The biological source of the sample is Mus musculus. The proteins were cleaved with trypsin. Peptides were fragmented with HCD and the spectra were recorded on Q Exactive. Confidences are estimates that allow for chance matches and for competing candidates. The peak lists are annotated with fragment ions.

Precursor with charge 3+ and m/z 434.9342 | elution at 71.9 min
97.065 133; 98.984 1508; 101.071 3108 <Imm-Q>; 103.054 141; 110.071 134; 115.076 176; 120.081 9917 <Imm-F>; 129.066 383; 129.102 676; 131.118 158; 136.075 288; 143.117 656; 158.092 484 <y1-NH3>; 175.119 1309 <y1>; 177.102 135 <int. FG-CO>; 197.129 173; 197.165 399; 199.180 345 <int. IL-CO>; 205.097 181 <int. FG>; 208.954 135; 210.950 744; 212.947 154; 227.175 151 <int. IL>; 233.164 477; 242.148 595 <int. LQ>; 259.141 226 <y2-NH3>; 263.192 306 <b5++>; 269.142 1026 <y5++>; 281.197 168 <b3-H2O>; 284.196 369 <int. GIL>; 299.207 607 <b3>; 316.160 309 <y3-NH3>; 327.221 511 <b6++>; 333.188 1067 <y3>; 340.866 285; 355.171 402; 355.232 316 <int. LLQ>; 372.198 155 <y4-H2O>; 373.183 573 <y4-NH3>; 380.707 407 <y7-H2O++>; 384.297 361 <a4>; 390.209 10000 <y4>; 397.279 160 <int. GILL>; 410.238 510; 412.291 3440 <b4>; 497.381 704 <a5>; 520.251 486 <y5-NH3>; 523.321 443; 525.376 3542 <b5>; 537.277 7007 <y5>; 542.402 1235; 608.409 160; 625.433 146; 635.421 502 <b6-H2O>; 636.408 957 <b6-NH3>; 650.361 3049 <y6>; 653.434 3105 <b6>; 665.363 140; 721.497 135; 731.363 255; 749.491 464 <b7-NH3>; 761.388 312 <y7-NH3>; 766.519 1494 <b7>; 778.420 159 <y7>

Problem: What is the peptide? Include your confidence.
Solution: KGILLQLFGGTR
Assignment confidence: secure
Runners-up: none close

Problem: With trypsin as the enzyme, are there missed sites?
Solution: Yes, 1; the enzyme did not cut after K1.

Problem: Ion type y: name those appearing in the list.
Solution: y1, y3, y4, y5, y6 and y7.